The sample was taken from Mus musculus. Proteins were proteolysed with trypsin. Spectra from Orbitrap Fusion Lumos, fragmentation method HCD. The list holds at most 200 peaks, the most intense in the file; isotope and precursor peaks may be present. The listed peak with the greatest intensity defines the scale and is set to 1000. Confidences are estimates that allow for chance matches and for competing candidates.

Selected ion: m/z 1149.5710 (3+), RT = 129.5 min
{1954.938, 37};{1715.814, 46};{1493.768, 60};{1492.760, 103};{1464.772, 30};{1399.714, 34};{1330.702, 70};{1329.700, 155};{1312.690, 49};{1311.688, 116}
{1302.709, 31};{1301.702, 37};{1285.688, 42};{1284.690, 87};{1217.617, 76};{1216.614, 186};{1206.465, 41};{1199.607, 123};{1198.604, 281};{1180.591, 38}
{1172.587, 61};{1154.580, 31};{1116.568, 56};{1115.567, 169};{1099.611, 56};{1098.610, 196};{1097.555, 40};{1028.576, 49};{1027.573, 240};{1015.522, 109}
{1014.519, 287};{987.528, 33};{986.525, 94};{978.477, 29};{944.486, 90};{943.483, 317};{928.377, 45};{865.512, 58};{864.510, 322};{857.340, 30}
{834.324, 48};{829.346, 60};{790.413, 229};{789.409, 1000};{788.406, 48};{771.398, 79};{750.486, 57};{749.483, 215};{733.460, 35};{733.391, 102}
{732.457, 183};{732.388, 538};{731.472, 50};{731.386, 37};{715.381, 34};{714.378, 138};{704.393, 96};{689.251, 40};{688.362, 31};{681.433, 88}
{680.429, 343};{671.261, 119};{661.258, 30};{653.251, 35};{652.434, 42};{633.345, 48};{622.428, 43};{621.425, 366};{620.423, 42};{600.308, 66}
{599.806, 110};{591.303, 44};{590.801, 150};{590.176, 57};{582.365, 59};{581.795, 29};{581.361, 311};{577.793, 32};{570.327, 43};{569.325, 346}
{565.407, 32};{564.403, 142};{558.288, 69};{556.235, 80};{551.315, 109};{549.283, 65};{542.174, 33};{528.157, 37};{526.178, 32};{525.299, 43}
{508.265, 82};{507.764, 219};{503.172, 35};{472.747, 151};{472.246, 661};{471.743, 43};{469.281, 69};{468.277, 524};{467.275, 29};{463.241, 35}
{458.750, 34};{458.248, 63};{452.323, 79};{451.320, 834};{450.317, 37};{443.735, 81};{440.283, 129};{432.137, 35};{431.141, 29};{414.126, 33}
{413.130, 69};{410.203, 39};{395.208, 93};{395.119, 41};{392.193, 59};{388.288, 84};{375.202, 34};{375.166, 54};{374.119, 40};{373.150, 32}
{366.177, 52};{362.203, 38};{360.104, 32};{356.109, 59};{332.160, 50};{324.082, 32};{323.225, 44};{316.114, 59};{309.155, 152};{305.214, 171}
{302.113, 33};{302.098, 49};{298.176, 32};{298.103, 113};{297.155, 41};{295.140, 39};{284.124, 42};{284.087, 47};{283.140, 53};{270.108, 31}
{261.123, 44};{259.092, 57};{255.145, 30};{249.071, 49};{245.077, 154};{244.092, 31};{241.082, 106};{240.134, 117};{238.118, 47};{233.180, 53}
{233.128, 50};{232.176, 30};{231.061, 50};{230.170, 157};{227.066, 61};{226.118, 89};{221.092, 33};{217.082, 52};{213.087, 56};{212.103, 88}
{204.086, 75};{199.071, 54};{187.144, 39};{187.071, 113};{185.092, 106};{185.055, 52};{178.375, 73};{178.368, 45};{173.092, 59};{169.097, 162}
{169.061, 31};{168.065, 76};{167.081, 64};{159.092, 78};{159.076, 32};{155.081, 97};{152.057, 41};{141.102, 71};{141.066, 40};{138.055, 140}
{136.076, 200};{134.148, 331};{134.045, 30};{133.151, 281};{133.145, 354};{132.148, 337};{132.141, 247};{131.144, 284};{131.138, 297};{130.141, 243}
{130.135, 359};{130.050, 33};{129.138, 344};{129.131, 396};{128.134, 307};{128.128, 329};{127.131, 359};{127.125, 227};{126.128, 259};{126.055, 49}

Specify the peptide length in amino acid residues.
Length: 27 residues.

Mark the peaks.
451.320 y1 +K[TMTpro]; 564.403 y2 +I; 621.425 y3 +G; 749.483 y4 +Q; 864.510 y5 +D; 1027.573 y6 +Y; 1098.610 y7 +A; 1284.690 y8 +W; 1399.714 y9 +D; 1715.814 y13; 1954.938 y16 +PAA; 468.277 b1 +[TMTpro]-Y; 569.325 b2 +T; 732.388 b3 +Y; 789.409 b4 +G; 943.483 b6 +PG; 1014.519 b7 +A; 1115.567 b8 +T; 1216.614 b9 +T; 1329.700 b10 +I; 1492.760 b11 +Y; 731.472 y4-H2O; 732.457 y4-NH3; 551.315 b2-H2O; 714.378 b3-H2O; 771.398 b4-H2O; 1097.555 b8-H2O; 1198.604 b9-H2O; 1311.688 b10-H2O; 440.283 a1; 704.393 a3; 986.525 a7; 1301.702 a10; 1464.772 a11; 141.102 int PA-CO; 155.081 int GP; 169.097 int PA; 173.092 int AT; 212.103 int GPG; 221.092 int YG; 226.118 int PGA; 231.061 int DD; 233.128 int YP-CO; 240.134 int PAA; 244.092 int DQ; 261.123 int YP; 283.140 int GPGA; 297.155 int PAAG; 302.113 int DW; 332.160 int YPA; 373.150 int DWA; 375.166 int YGPG; 136.076 immonium Y; 159.092 immonium W; 305.214 intact tag; 126.128 reporter; 127.125 reporter; 127.131 reporter; 128.128 reporter; 128.134 reporter; 129.131 reporter; 129.138 reporter; 130.135 reporter; 130.141 reporter; 131.138 reporter; 131.144 reporter; 132.141 reporter; 132.148 reporter; 133.145 reporter; 133.151 reporter; 134.148 reporter; 452.323 y1 iso1; 469.281 b1 iso1; 565.407 y2 iso1; 570.327 b2 iso1; 622.428 y3 iso1; 715.381 b3-H2O iso1; 733.391 b3 iso1; 733.460 y4-NH3 iso1; 750.486 y4 iso1; 790.413 b4 iso1; 865.512 y5 iso1; 944.486 b6 iso1; 987.528 a7 iso1; 1015.522 b7 iso1; 1028.576 y6 iso1; 1099.611 y7 iso1; 1116.568 b8 iso1; 1199.607 b9-H2O iso1; 1217.617 b9 iso1; 1285.688 y8 iso1; 1302.709 a10 iso1; 1312.690 b10-H2O iso1; 1330.702 b10 iso1; 1493.768 b11 iso1

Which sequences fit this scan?
  [TMTpro]-YTYGPGATTIYPAAGGSDDWAYDQGIK[TMTpro] | confident, 99%

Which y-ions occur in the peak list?
y1, y2, y3, y4, y5, y6, y7, y8, y9, y13 and y16.

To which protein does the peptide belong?
Carboxypeptidase B (Cpb1, B2RS76), residues 344 to 370.

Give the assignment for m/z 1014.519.
What appears at m/z 1014.519 is b7, namely the first 7 residues (YTYGPGA), charge 1+.